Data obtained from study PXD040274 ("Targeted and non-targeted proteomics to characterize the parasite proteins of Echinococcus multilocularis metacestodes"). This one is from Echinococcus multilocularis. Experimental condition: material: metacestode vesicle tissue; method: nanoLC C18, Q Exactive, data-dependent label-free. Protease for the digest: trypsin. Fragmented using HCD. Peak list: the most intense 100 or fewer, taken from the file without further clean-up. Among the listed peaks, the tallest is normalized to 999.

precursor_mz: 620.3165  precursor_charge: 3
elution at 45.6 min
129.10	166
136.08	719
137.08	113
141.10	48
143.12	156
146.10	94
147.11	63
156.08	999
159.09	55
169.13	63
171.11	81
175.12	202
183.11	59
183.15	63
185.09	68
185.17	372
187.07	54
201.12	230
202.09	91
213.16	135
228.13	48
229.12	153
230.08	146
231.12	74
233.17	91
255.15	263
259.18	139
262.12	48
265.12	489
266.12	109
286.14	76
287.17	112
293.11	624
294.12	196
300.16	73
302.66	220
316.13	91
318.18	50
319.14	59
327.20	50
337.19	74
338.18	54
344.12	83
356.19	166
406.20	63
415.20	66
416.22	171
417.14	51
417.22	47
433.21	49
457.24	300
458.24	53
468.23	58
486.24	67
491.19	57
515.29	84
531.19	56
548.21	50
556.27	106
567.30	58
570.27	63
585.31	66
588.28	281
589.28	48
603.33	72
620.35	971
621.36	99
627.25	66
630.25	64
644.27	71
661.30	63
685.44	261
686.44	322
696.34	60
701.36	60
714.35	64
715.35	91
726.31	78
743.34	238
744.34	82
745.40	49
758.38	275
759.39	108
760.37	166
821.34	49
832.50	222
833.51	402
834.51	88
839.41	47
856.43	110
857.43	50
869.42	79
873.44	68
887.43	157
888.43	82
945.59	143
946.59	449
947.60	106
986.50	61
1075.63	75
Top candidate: VINDNFGIVEGLMTTVH
P(correct): 0.99
Modified residues: none; Elemental formula: C82H131N21O26S; Monoisotopic mass: 1857.9295 Da; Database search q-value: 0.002; Neutral mass: 1857.928 Da
Interpreted peaks: 156.08 y1, 185.17 a2, 213.16 b2, 255.15 y2, 286.14 internal VEG, 300.16 internal EGL, 318.18 internal FGI, 319.14 internal NFG, 327.20 b3, 338.18 y3-H2O, 344.12 internal NDN, 356.19 y3, 433.21 internal MTTV, 457.24 y4, 458.24 y4 isotope, 491.19 internal NDNF, 556.27 b5, 570.27 y5-H2O, 588.28 y5, 589.28 y5 isotope, 701.36 y6, 743.34 b7-NH3, 744.34 b7-NH3 isotope, 758.38 y7, 759.39 y7 isotope, 760.37 b7, 856.43 b8-NH3, 857.43 b8-NH3 isotope, 869.42 y8-H2O, 873.44 b8, 887.43 y8, 888.43 y8 isotope, 986.50 y9